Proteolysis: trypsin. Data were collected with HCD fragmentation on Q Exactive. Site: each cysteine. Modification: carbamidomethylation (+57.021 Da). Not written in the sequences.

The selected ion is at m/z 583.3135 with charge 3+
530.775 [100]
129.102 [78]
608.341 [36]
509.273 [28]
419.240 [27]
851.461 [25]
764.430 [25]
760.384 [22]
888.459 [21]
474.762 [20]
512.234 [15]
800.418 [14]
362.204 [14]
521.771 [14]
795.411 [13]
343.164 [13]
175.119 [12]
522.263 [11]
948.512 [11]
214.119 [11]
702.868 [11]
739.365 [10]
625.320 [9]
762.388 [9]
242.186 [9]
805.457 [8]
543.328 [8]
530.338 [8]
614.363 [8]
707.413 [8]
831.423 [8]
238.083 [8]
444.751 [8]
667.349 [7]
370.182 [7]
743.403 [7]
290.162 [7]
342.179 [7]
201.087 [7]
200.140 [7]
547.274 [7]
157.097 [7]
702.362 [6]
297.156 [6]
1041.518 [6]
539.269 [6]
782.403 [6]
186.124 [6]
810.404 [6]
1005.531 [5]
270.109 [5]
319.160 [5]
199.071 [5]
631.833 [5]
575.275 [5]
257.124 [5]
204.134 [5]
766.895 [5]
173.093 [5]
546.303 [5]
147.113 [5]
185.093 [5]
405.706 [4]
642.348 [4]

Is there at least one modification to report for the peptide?
No modifications to list.

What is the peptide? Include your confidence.
LKAEAETGPSGVVFGGTK, very strong, 98%

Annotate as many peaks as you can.
129.102 (y(1)-H2O); 147.113 (y(1)); 173.093 (y(4)-NH3++); 242.186 (b(2)); 343.164 (TGPS internal); 362.204 (y(4)); 474.762 (y(10)++); 509.273 (y(5)); 608.341 (y(6)); 625.320 (b(6)-NH3); 642.348 (b(6)); 707.413 (y(7)); 743.403 (b(7)); 764.430 (y(8)); 782.403 (b(8)-H2O); 800.418 (b(8)); 851.461 (y(9)); 948.512 (y(10)); 1005.531 (y(11)); 1041.518 (b(11))

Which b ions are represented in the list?
b2, b6, b7, b8 and b11.

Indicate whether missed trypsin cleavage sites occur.
1, located after K2.

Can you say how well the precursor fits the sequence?
That is an error of +2.0 ppm, since the calculated m/z is 583.3123.

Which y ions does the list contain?
y1, y4, y5, y6, y7, y8, y9, y10 and y11.